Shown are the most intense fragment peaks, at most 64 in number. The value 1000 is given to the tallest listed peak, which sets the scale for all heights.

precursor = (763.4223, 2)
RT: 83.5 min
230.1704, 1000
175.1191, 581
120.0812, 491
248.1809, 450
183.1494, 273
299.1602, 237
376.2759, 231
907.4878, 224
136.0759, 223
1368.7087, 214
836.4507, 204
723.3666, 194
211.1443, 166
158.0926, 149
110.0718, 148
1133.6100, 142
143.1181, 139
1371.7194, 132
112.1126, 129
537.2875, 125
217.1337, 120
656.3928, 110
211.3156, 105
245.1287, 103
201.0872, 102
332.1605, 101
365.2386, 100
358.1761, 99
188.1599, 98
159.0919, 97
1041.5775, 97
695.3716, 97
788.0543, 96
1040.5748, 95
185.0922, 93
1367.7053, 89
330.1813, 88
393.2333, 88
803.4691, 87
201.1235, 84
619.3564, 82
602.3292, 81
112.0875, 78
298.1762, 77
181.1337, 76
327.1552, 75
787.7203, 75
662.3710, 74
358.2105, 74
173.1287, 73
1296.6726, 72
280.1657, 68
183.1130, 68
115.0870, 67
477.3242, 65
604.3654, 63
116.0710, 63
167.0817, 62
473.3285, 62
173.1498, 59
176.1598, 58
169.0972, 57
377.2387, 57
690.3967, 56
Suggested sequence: [+229.1629]-YGSWLAPFSLR
Reliability: almost certain, 99%
Close rivals: none
Calculated mass: 1524.8292 Da; Precursor mass error: +0.6 ppm; Backbone bonds with an ion: 6 of 10; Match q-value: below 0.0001
Fragment matches:
230.1704, 1000 <intact tag>
175.1191, 581 <y1>
120.0812, 491 <imm F>
248.1809, 450 <unassigned>
183.1494, 273 <unassigned>
299.1602, 237 <unassigned>
376.2759, 231 <unassigned>
907.4878, 224 <b6>
136.0759, 223 <imm Y>
1368.7087, 214 <unassigned>
836.4507, 204 <b5>
723.3666, 194 <b4>
211.1443, 166 <unassigned>
158.0926, 149 <y1-NH3>
110.0718, 148 <unassigned>
1133.6100, 142 <y10>
143.1181, 139 <unassigned>
1371.7194, 132 <unassigned>
112.1126, 129 <unassigned>
537.2875, 125 <b3>
217.1337, 120 <unassigned>
656.3928, 110 <unassigned>
211.3156, 105 <unassigned>
245.1287, 103 <unassigned>
201.0872, 102 <unassigned>
332.1605, 101 <internal PFS>
365.2386, 100 <a1>
358.1761, 99 <unassigned>
188.1599, 98 <unassigned>
159.0919, 97 <imm W>
1041.5775, 97 <unassigned>
695.3716, 97 <a4>
788.0543, 96 <unassigned>
1040.5748, 95 <unassigned>
185.0922, 93 <unassigned>
1367.7053, 89 <unassigned>
330.1813, 88 <unassigned>
393.2333, 88 <b1>
803.4691, 87 <unassigned>
201.1235, 84 <unassigned>
619.3564, 82 <y5>
602.3292, 81 <y5-NH3>
112.0875, 78 <imm R-NH3>
298.1762, 77 <unassigned>
181.1337, 76 <unassigned>
327.1552, 75 <unassigned>
787.7203, 75 <unassigned>
662.3710, 74 <unassigned>
358.2105, 74 <y3-NH3>
173.1287, 73 <unassigned>
1296.6726, 72 <unassigned>
280.1657, 68 <unassigned>
183.1130, 68 <unassigned>
115.0870, 67 <unassigned>
477.3242, 65 <unassigned>
604.3654, 63 <unassigned>
116.0710, 63 <unassigned>
167.0817, 62 <unassigned>
473.3285, 62 <unassigned>
173.1498, 59 <unassigned>
176.1598, 58 <unassigned>
169.0972, 57 <unassigned>
377.2387, 57 <unassigned>
690.3967, 56 <y6>

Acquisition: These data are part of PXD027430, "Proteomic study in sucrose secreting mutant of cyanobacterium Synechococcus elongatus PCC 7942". Organism of origin: Synechococcus elongatus PCC 7942 = FACHB-805. Recorded for this sample: strain: PCC 7942. Proteins were digested with trypsin. The data come from Q Exactive HF.